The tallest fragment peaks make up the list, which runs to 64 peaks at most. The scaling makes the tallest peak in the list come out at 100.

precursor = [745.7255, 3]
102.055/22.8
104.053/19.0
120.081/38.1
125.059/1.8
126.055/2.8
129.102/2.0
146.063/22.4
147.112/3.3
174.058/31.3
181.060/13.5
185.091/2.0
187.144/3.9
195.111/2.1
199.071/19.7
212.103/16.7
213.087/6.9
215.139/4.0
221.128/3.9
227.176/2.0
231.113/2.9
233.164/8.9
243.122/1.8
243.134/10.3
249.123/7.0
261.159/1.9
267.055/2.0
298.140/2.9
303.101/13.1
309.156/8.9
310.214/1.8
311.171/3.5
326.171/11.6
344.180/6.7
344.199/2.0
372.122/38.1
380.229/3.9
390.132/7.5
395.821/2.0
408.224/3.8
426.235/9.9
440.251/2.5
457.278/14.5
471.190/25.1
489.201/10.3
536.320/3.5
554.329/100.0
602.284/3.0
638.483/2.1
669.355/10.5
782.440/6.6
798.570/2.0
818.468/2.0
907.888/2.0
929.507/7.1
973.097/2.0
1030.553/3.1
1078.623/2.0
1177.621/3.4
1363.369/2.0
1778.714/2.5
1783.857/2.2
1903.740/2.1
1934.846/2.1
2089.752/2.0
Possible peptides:
1) (ac)-MESVLETLLFTFIDPPNVK - very high
Modified residues: acetylation on the N-terminus
Molecular formula: C104H163N21O31S
Share of listed intensity explained: 84%
Backbone bonds with an ion: 13 of 18
Species: Brugia malayi
Residues whose order the peaks leave open: E6-L9, P16-V18
Identified fragments:
102.055/22.8 <E immonium>
104.053/19.0 <M immonium>
120.081/38.1 <F immonium>
125.059/1.8 <?>
126.055/2.8 <?>
129.102/2.0 <y1-H2O+>
146.063/22.4 <a1+>
147.112/3.3 <y1+>
174.058/31.3 <b1+>
181.060/13.5 <?>
185.091/2.0 <int DP-CO>
187.144/3.9 <int TL-CO>
195.111/2.1 <int PP>
199.071/19.7 <?>
212.103/16.7 <int PN>
213.087/6.9 <int DP>
215.139/4.0 <int TL>
221.128/3.9 <int FT-CO>
227.176/2.0 <int LL>
231.113/2.9 <int FT-H2O>
233.164/8.9 <int LF-CO>
243.122/1.8 <?>
243.134/10.3 <int LE>
249.123/7.0 <int FT>
261.159/1.9 <int LF>
267.055/2.0 <?>
298.140/2.9 <?>
303.101/13.1 <b2+>
309.156/8.9 <int PPN>
310.214/1.8 <?>
311.171/3.5 <int PNV>
326.171/11.6 <int IDP>
344.180/6.7 <int LET>
344.199/2.0 <?>
372.122/38.1 <b3-H2O+>
380.229/3.9 <?>
390.132/7.5 <b3+>
395.821/2.0 <?>
408.224/3.8 <int PPNV>
426.235/9.9 <?>
440.251/2.5 <y4-NH3+>
457.278/14.5 <y4+>
471.190/25.1 <b4-H2O+>
489.201/10.3 <b4+>
536.320/3.5 <?>
554.329/100.0 <y5+>
602.284/3.0 <b5+>
638.483/2.1 <?>
669.355/10.5 <y6+>
782.440/6.6 <y7+>
798.570/2.0 <?>
818.468/2.0 <?>
907.888/2.0 <?>
929.507/7.1 <y8+>
973.097/2.0 <?>
1030.553/3.1 <y9+>
1078.623/2.0 <?>
1177.621/3.4 <y10+>
1363.369/2.0 <?>
1778.714/2.5 <?>
1783.857/2.2 <?>
1903.740/2.1 <?>
1934.846/2.1 <?>
2089.752/2.0 <?>

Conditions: Sample source (organism): Brugia malayi. enzyme=trypsin. Spectra from Q Exactive, fragmentation method HCD.